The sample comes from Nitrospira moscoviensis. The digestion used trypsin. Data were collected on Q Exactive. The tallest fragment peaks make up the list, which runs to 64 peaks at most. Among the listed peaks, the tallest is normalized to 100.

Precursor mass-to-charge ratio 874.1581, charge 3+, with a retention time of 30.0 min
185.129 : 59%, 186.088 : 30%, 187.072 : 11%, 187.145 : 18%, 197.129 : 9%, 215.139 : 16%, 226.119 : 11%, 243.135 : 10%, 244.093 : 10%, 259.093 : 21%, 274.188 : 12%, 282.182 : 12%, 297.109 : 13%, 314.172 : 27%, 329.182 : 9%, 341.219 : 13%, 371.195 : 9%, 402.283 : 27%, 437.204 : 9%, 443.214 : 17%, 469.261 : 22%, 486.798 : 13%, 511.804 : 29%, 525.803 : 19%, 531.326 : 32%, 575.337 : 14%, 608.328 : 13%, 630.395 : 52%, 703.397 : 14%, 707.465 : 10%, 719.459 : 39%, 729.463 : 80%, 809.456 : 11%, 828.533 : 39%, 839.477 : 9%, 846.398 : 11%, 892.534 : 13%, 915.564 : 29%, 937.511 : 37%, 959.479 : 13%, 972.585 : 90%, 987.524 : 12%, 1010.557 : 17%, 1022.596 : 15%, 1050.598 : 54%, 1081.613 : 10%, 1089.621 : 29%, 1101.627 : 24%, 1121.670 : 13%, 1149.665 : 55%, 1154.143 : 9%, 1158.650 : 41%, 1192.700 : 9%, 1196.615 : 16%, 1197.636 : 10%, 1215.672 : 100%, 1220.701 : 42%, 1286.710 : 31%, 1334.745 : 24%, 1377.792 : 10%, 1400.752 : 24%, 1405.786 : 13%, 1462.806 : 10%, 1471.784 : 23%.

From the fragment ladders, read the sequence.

The neutral mass is 2619.452 Da for the 3+ precursor at m/z 874.1581.

y ladder, read from the C-terminal end, beginning with water plus a proton (19.018):
y2 274.188: +255.170 = a gap, perhaps R + V
y3 402.283: +128.095 = K
y4 531.326: +129.043 = E
y5 630.395: +99.069 = V
y6 729.463: +99.068 = V
y7 828.533: +99.070 = V
y8 915.564: +87.031 = S
y9 972.585: +57.021 = G
y10 1101.627: +129.042 = E
y11 1158.650: +57.023 = G
y12 1215.672: +57.022 = G
y13 1286.710: +71.038 = A
y14 1400.752: +114.042 = N
y15 1471.784: +71.032 = A
MH+ exceeds the last y ion by 1148.68, corresponding to an unresolved gap

Starting from a proton (1.007), the b series reads from the N-terminus:
b2 185.129: +184.122 = a gap, perhaps A + L/I
b3 314.172: +129.043 = E
b4 443.214: +129.042 = E
b? 809.456: +366.242 = an unresolved gap
b? 937.511: +128.055 = Q
b? 1050.598: +113.087 = L/I
b? 1149.665: +99.067 = V
b? 1220.701: +71.036 = A
b? 1334.745: +114.044 = N
b? 1405.786: +71.041 = A
b? 1462.806: +57.020 = G

Reading, N- to C-terminus: {184.122}EE{366.242}QLVANAGGEGSVVVEK{255.170} (unresolved stretches are given as masses). L stands for leucine or isoleucine, which have the same mass.

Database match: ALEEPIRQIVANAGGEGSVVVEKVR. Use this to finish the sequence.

AL weighs 184.121, for the gap of 184.122.
PIR weighs 366.238, for the gap of 366.242.
VR weighs 255.170, for the gap of 255.170.
The peptide's calculated mass is 2619.434 Da.

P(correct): 0.99
Annotation:
274.188	y2
402.283	y3
531.326	y4
630.395	y5
729.463	y6
828.533	y7
915.564	y8
972.585	y9
486.798	y9²⁺
1101.627	y10
1158.650	y11
1215.672	y12
1286.710	y13
1400.752	y14
1471.784	y15
1089.621	y21²⁺
1154.143	y22²⁺
185.129	b2
314.172	b3
443.214	b4
809.456	b7
937.511	b8
469.261	b8²⁺
1050.598	b9
525.803	b9²⁺
1149.665	b10
575.337	b10²⁺
1220.701	b11
1334.745	b12
1405.786	b13
703.397	b13²⁺
1462.806	b14
987.524	b20-NH3²⁺
1022.596	a9
1121.670	a10
1192.700	a11
1377.792	a13
186.088	internal AN
187.072	internal GE
215.139	internal LE-CO
243.135	internal LE
244.093	internal GGE
259.093	internal EE
341.219	internal QIV